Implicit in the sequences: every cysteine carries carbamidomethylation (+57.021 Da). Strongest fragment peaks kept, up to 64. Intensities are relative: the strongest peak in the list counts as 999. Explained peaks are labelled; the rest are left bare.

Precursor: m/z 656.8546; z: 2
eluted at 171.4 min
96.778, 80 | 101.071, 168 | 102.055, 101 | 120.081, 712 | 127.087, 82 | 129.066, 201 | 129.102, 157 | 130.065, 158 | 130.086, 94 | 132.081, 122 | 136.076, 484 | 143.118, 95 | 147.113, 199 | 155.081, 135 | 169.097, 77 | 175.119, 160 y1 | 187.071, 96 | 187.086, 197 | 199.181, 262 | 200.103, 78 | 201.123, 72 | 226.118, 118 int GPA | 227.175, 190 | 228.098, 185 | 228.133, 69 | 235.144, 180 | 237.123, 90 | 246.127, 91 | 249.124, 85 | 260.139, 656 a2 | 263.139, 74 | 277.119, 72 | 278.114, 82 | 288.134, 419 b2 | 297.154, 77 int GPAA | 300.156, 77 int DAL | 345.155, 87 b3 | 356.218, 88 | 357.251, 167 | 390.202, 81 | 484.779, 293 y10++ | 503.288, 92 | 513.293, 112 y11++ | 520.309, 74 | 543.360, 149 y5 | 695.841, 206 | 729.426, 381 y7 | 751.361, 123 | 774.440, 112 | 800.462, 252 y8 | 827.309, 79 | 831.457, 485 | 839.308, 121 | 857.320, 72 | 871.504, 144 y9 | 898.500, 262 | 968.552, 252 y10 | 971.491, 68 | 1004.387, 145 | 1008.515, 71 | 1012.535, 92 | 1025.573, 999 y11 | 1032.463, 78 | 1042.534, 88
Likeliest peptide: TWGPAAADALLAR
Conf.: near certain
PTMs: none
Chemical formula: C59H93N17O17
Monoisotopic mass: 1311.6935 Da
Precursor error: +0.8 ppm
Bond coverage: 7 of 12
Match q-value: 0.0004
Precursor neutral mass: 1311.695 Da
Residues the ladder does not order: T1-W2, A7-D8, A9-A12
Probably co-isolated: LLEFLSSDQAQGGYAAANHEYPLK [z=4] - 147.113 is y1, 227.175 is b2, 356.218 is b3, 357.251 is y3, 503.288 is b4, 520.309 is y4, 971.491 is y8, 1042.534 is y9

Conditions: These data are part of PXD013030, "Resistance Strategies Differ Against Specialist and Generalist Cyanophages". Recorded for this sample: organism: Synechococcus; treatment: cyanophage infection. The enzyme used for digestion was trypsin. Instrument and fragmentation method: Q Exactive, HCD.